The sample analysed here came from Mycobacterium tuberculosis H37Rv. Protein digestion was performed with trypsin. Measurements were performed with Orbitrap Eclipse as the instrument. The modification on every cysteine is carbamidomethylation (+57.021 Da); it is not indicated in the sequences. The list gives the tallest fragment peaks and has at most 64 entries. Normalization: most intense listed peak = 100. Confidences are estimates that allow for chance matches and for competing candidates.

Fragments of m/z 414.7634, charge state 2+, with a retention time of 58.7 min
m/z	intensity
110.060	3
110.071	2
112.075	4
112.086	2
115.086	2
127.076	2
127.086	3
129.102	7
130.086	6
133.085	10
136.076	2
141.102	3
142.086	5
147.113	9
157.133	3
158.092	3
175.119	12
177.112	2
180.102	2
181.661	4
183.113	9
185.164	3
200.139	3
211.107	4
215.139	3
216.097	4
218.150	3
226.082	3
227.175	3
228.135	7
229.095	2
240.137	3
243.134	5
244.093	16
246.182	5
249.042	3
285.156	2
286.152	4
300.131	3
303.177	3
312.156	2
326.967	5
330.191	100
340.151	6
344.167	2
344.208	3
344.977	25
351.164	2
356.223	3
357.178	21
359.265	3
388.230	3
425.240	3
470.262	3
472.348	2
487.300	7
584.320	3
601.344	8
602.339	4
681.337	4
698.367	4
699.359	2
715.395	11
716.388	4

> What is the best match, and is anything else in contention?
INELLVK (99%)

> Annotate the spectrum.
- 129.102: y1-H2O
- 130.086: y1-NH3
- 147.113: y1
- 200.139: a2
- 211.107: b2-NH3
- 228.135: b2
- 246.182: y2
- 340.151: b3-NH3
- 357.178: b3
- 359.265: y3
- 470.262: b4
- 472.348: y4

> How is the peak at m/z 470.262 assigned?
The peak at m/z 470.262 is b4: the first 4 residues (INEL), charge 1+.